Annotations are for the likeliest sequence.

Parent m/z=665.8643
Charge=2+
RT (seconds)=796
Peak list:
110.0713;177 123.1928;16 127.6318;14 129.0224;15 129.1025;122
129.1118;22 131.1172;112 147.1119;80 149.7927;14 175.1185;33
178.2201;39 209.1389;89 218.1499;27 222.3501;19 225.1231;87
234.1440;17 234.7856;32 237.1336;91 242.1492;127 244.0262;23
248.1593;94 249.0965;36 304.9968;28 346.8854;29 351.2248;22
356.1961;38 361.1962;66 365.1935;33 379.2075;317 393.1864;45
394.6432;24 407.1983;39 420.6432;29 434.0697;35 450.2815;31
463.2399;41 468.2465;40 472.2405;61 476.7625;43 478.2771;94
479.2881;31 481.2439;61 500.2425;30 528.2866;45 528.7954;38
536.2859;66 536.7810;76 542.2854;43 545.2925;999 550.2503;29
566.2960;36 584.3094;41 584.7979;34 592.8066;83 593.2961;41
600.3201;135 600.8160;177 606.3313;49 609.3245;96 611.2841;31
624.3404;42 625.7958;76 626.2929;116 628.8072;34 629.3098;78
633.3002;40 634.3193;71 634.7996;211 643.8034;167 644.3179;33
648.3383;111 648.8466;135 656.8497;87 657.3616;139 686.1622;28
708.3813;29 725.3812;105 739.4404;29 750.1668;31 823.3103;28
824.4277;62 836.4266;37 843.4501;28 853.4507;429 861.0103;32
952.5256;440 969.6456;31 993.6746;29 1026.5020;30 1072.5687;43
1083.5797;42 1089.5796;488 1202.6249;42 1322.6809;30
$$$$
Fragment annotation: y1 = 147.1119; y2 = 248.1593; y4 = 468.2465; y5 = 624.3404; y6 = 725.3812; y7 = 853.4507; y8 = 952.5256; y8²⁺ = 476.7625; y9 = 1089.5796; y9²⁺ = 545.2925; y10²⁺ = 609.3245; b2 = 242.1492; b3 = 379.2075; b4 = 478.2771; b5 = 606.3313; b9 = 1083.5797; b9²⁺ = 542.2854; b10²⁺ = 592.8066; y1-H2O = 129.1025; y7-NH3 = 836.4266; y9-NH3 = 1072.5687; y9-H2O²⁺ = 536.2859; y9-NH3²⁺ = 536.7810; y10-H2O²⁺ = 600.3201; y10-NH3²⁺ = 600.8160; b2-NH3 = 225.1231; b3-H2O = 361.1962; a4 = 450.2815; p-H2O²⁺ = 656.8497; p-NH3²⁺ = 657.3616; internal-HV-CO = 209.1389; internal-HV = 237.1336; internal-QHV = 365.1935; immonium H = 110.0713; immonium R = 129.1118
Call: LQHVQTRGYTK
Conf.: high
Also possible: none in contention
PTMs: none
Monoisotopic mass: 1329.7153 Da
Cleavages seen: 9 of 10
Precursor neutral mass: 1329.714 Da

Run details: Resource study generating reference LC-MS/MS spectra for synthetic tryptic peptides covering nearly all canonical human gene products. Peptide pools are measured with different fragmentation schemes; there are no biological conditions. Recorded for this sample: run type: standard. The fragments were produced by HCD. Source: synthetic peptides.